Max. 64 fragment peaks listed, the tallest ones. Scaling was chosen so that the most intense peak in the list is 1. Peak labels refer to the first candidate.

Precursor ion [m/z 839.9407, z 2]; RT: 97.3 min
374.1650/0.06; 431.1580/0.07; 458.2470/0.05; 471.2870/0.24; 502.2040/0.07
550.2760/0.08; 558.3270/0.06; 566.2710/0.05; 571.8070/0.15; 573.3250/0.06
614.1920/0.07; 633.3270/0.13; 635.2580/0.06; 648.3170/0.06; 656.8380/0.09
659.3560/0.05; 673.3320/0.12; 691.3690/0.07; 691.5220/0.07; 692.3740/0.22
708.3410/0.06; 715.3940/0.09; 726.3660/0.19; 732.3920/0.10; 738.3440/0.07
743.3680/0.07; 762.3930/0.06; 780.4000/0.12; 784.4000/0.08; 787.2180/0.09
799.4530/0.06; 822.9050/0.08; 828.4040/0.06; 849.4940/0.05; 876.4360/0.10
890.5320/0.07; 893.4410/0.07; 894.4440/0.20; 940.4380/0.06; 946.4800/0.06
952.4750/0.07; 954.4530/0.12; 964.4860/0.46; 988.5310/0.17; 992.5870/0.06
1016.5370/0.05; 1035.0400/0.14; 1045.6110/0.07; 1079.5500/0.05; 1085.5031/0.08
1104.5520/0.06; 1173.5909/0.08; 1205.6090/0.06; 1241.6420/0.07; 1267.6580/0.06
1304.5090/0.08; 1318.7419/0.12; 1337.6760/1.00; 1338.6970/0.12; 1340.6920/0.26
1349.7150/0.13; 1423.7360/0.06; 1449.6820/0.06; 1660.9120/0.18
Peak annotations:
y4	471.2870
y6	691.3690
b6	715.3940
y7	893.4410
y8	964.4860
y11	1337.6760
y12-17	1449.6820
First choice: IVEPYIAW(ox)GYPNLK (prob. 40%) / another sequence or form (prob. 60%)
Precursor neutral mass: 1677.867 Da

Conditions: The sample analysed here came from Homo sapiens. Sample details: material: esophageal biopsy. Enzyme used for proteolysis: trypsin. Data acquired on timsTOF Pro 2.